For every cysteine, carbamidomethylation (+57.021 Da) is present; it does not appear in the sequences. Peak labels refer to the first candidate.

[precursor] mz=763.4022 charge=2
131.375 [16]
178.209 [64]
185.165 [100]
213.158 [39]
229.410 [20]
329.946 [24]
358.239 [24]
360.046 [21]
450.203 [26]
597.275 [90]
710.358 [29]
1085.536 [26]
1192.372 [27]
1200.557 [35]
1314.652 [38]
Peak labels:
* 450.203 = y4
* 597.275 = y5
* 710.358 = y6
* 1085.536 = y9
* 1200.557 = y10
* 213.158 = b2
* 185.165 = a2
Hits:
* VLLDDFIIFGDMK (0.99)
Modified residues: none
Formula: C72H112N14O20S
Explained intensity: 59%
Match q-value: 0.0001
Observed mass: 1524.790 Da

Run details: Species in the dataset: Spodoptera frugiperda and Trichoplusia ni. Conditions of this sample: strain: High Five; material: cells; extract: tryptic peptides, high pH reversed-phase prefractionated; method: MaxQuant Andromeda peak list, HCD FTMS. The proteins underwent trypsin digestion. The peak lists were processed by MaxQuant, which moves fragments of known charge to their 1+ m/z.